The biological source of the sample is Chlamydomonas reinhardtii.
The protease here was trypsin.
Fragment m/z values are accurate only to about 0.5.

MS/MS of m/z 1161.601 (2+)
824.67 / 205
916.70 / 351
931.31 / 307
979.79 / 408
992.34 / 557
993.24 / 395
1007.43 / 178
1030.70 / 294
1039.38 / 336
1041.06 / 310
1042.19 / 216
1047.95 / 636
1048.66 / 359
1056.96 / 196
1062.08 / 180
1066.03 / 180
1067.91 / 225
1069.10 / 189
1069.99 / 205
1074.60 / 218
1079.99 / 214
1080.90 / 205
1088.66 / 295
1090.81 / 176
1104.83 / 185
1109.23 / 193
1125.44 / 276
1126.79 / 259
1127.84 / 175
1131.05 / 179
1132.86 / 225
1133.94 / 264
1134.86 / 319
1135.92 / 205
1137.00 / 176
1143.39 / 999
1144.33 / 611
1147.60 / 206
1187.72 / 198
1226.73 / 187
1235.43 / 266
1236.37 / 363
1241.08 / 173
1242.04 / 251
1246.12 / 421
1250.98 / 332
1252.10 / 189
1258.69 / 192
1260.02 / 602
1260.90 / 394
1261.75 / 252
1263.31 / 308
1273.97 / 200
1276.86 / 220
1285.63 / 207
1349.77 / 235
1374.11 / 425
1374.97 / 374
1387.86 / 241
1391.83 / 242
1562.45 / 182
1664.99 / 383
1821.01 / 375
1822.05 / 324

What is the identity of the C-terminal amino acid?
K (lysine).

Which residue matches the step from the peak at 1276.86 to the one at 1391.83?
With a residue mass of 115.03, aspartate (D) matches the gap of 114.97.

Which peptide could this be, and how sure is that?
NLHHGVSADDVLELFSTLGAVK (confident, 99%)

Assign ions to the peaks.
[(1276.86, "y12+"), (1391.83, "y13+"), (1664.99, "y16+"), (1821.01, "y18+"), (979.79, "y19++"), (1047.95, "y20++"), (1104.83, "y21++"), (931.31, "b9+"), (1258.69, "b12+"), (1387.86, "b13+"), (1822.05, "y18+ 13C")]

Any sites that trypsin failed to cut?
No site was missed.

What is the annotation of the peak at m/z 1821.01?
At m/z 1821.01: y18+, corresponding to the last 18 residues (GVSADDVLELFSTLGAVK), charge 1+.